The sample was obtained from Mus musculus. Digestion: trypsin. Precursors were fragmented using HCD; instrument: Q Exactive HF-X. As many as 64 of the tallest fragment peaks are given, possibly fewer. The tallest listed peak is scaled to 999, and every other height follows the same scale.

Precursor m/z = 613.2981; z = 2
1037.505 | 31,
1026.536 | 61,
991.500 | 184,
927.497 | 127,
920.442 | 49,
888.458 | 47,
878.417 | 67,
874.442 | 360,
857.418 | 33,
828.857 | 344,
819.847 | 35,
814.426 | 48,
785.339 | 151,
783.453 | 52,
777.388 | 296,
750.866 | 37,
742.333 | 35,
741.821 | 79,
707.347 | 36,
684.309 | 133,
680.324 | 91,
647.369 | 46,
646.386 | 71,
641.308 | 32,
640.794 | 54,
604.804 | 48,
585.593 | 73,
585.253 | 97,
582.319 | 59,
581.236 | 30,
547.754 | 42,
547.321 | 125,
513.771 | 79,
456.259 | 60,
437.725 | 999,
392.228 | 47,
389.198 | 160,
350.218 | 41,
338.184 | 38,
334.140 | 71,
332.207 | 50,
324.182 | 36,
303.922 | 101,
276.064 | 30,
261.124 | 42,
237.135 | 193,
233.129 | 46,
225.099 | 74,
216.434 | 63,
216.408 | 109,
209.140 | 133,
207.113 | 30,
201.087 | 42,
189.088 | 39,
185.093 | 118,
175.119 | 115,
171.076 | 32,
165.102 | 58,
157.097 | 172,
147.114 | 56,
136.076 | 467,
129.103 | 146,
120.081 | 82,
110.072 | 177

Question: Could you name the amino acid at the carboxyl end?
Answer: Residue: arginine (R).

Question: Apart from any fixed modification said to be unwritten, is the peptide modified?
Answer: No reportable modification.

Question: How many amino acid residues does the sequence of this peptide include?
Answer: A total of 11 residues.

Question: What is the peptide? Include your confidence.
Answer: {"STYPPSGPTYR": "near certain, 99%"}

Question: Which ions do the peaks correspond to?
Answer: 437.725: y8^2, 136.076: imm. Y, 874.442: y8, 777.388: y7, 389.198: y7^2, 175.119: y1, 334.140: b3-H2O, 189.088: b2, 338.184: y2, 857.418: y8-NH3, 171.076: b2-H2O, 1037.505: y9